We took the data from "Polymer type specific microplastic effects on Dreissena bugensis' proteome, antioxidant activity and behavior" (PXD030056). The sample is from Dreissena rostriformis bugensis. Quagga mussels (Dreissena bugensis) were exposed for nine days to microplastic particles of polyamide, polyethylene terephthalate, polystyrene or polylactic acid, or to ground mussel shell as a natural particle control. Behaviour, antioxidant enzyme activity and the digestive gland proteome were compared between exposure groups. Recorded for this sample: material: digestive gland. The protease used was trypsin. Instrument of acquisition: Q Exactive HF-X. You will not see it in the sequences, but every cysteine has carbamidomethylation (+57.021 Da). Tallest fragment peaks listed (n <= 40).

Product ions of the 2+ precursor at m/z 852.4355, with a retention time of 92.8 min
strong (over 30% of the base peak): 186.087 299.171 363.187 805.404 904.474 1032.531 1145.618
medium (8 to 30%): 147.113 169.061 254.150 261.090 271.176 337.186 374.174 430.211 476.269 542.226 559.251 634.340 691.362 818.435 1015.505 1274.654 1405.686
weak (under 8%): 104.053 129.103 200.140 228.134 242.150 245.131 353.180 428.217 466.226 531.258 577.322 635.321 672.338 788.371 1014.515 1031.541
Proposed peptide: ANIMEIQVNGGTISEK (99%)
Modified residues: none; Formula: C71H122N20O26S; Calculated mass: 1702.8560 Da; Error: +0.3 ppm; Intensity explained: 91%; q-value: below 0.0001; Observed mass: 1702.856 Da; Residues whose order the peaks leave open: A1-N2, S14-E15
Identified fragments:
  104.05 immonium M
  129.10 y1-H2O
  147.11 y1
  169.06 b2-NH3
  186.09 b2
  200.14 internal NI-CO
  228.13 internal NI
  242.15 internal IQ
  245.13 internal IM
  261.09 internal ME
  271.18 a3
  299.17 b3
  363.19 y3
  374.17 internal IME
  430.21 b4
  476.27 y4
  531.26 a5
  542.23 b5-NH3
  559.25 b5
  577.32 y5
  634.34 y6
  672.34 b6
  691.36 y7
  788.37 y8-NH3
  805.40 y8
  904.47 y9
  1014.52 y10-H2O
  1015.51 y10-NH3
  1032.53 y10
  1145.62 y11
  1274.65 y12
  1405.69 y13